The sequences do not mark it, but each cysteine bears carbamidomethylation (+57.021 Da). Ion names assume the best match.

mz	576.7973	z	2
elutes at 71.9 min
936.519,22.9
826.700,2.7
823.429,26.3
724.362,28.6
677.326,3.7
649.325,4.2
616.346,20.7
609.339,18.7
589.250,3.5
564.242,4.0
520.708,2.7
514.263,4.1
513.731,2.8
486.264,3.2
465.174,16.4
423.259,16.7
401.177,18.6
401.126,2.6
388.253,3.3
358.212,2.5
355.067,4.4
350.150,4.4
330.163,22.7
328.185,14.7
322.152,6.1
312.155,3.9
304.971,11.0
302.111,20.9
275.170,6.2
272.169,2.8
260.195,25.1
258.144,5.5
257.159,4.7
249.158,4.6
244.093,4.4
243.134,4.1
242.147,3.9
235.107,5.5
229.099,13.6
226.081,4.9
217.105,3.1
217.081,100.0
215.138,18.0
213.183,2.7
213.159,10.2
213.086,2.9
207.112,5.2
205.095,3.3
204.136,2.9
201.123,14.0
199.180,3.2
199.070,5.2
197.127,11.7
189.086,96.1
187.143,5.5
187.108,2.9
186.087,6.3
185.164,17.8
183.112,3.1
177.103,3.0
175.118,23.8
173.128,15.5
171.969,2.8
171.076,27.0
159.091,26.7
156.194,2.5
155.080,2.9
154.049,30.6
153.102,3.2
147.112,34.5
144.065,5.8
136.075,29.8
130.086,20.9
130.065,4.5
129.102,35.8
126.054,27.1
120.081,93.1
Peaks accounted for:
  147.11 y1 +K
  260.20 y2 +L
  423.26 y3 +Y
  609.34 y4 +W
  724.36 y5 +N(deam)
  823.43 y6 +V
  936.52 y7 +L
  217.08 b2 +SE
  330.16 b3 +L
  129.10 y1-H2O
  130.09 y1-NH3
  199.07 b2-H2O
  312.16 b3-H2O
  189.09 a2
  185.16 internal-LV-CO
  213.16 internal-LV
  215.14 internal-EL-CO
  243.13 internal-EL
  302.11 internal-N(deam)W
  322.15 internal-WY-CO
  328.19 internal-LVN(deam)
  350.15 internal-WY
  401.18 internal-VN(deam)W
  465.17 internal-N(deam)WY
  514.26 internal-LVN(deam)W
  564.24 internal-VN(deam)WY
  136.08 Y immonium
  159.09 W immonium
Proposed sequence: SELVN(deam)WYLK (firm, 99%)
Modified residues: deamidation on N5; Elemental formula: C55H81N11O16; Precursor mass error: -5.4 ppm; Matched intensity: 60%; Bond coverage: 7 of 8; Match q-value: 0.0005; Protein: DNA replication licensing factor MCM6 (Mcm6, P97311); Protein's organism: Mus musculus; Precursor neutral mass: 1151.580 Da

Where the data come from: organism=Mus musculus. Recorded for this sample: material: male germ cells; fraction: fraction 2. enzyme=trypsin. Data were collected with HCD fragmentation on Q Exactive HF.